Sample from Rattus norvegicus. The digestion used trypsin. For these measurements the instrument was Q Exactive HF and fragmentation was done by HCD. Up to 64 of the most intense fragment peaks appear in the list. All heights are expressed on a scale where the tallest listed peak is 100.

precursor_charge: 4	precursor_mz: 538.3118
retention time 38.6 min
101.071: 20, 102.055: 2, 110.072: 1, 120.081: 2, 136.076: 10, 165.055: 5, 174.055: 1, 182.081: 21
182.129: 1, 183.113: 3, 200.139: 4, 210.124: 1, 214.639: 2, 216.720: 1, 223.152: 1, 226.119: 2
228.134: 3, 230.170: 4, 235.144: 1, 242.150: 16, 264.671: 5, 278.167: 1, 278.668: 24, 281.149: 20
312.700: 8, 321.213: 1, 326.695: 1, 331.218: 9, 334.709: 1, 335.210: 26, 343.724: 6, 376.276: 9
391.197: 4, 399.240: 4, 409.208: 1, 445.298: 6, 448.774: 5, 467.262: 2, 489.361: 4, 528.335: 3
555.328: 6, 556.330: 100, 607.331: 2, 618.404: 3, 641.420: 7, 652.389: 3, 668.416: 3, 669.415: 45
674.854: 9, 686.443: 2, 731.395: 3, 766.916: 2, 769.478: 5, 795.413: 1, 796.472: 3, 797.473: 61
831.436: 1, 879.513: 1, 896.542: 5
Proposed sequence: [TMT6plex]-VDSTK[TMT6plex]EDDLAELK[TMT6plex]
Estimated confidence: high, 90%
Molecular formula: C85[13C]12H163N18[15N]3O32
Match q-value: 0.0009
Source protein: Rap1 GTPase-GDP dissociation stimulator 1 (Rap1gds1, A0A0G2K1D2)
Species: Rattus norvegicus
Precursor neutral mass: 2149.218 Da
Peaks accounted for: 376.276: y1; 674.854: b8++; 230.170: cleaved tag; 489.361: y2; 731.395: b9++; 618.404: y3; 766.916: b10++; 102.055: Imm-E; 831.436: b11++